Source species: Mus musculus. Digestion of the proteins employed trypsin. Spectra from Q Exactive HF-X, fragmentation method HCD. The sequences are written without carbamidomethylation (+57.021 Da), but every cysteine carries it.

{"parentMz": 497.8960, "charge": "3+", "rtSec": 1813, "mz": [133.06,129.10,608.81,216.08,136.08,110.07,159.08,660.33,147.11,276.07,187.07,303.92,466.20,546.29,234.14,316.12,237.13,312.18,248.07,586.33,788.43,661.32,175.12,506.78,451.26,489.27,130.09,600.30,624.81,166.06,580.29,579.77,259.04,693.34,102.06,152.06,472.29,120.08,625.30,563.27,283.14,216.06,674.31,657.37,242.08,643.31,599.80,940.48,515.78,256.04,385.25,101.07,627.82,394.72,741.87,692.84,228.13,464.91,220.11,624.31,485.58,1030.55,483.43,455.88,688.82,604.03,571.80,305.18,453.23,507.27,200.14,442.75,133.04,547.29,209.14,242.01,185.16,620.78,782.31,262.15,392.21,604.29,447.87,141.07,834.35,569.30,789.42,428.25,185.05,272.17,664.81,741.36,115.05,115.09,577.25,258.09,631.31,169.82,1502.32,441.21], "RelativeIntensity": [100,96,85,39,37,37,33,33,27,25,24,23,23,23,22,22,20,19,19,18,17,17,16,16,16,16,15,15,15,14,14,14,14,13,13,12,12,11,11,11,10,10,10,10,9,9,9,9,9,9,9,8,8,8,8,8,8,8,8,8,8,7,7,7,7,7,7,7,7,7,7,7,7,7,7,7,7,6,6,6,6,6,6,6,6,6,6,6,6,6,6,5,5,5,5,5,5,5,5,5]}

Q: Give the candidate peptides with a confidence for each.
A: DCGEELKNGPSASK
Confidence: firm, 99%

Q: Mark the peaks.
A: 147.11: y1+ | 234.14: y2+ | 305.18: y3+ | 392.21: y4+ | 489.27: y5+ | 546.29: y6+ | 660.33: y7+ | 788.43: y8+ | 394.72: y8++ | 451.26: y9++ | 1030.55: y10+ | 515.78: y10++ | 608.81: y12++ | 688.82: y13++ | 276.07: b2+ | 129.10: y1-H2O+ | 130.09: y1-NH3+ | 643.31: y7-NH3+ | 442.75: y9-NH3++ | 506.78: y10-H2O++ | 507.27: y10-NH3++ | 599.80: y12-H2O++ | 600.30: y12-NH3++ | 248.07: a2+ | 316.12: int(GEE) | 102.06: immonium E | 133.04: immonium C(cam)

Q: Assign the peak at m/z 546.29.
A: At m/z 546.29 the ion is y6+, which denotes the last 6 residues (GPSASK), charge 1+.